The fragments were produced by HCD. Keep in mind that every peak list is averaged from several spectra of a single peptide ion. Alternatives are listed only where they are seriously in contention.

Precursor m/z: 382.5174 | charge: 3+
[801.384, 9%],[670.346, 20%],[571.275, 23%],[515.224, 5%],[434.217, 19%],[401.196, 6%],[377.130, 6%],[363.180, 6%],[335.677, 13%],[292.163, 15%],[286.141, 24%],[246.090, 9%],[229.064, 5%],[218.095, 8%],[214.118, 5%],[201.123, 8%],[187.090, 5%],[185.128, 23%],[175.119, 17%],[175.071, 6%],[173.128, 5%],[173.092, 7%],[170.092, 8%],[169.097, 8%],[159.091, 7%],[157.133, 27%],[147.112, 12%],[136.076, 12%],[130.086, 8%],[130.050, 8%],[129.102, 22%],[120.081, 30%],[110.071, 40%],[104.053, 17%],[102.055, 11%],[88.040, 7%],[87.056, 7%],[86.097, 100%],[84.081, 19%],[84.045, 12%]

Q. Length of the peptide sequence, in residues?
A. Residues: 10.

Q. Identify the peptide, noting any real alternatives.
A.
1. VNMMVHAMGR (prob. 99%)

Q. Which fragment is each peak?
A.
ion	m/z
imm. N	87.06
imm. M	104.05
imm. H	110.07
y1	175.12
b2	214.12
y5²⁺	286.14
y6²⁺	335.68
y3	363.18
internal NMM	377.13
y7²⁺	401.20
y4	434.22
y9-NH3²⁺	515.22
y5	571.28
y6	670.35
y7	801.38

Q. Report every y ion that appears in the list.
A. y1, y3, y4, y5, y6 and y7.